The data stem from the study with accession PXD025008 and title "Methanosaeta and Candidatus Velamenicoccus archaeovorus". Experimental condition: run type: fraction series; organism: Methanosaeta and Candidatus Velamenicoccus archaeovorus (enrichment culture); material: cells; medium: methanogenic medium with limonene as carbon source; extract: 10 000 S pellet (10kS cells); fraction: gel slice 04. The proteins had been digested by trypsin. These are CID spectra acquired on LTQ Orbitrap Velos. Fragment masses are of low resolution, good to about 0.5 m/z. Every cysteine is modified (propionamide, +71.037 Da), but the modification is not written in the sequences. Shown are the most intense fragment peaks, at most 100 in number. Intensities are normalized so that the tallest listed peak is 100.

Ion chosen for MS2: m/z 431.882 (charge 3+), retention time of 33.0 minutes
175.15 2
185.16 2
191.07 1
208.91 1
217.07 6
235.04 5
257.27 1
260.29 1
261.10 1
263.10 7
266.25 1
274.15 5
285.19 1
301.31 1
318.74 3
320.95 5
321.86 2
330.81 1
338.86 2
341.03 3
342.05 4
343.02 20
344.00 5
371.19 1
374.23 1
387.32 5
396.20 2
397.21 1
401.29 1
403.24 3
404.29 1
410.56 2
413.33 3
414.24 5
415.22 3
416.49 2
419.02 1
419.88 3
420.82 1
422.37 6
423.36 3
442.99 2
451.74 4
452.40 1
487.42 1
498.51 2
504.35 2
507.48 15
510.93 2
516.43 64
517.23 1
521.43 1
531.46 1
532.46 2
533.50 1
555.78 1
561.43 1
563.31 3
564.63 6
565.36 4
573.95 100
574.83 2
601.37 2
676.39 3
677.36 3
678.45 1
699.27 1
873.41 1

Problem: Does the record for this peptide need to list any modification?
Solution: No, none.

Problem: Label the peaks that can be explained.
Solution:
- y2 +VR, 274.15
- y3 +E, 403.24
- y6²⁺ +LEK, 387.32
- y7²⁺ +E, 451.74
- y8²⁺ +E, 516.43
- y9²⁺ +D, 573.95
- b2 +FD, 263.10
- y8-H2O²⁺, 507.48
- a2, 235.04
- y3+i, 404.29

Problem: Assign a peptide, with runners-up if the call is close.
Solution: FDEELEKEVR, 0.99

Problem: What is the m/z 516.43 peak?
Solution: m/z 516.43 is y8²⁺: the last 8 residues (EELEKEVR), charge 2+.

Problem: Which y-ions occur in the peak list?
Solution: y2, y3, y6, y7, y8 and y9.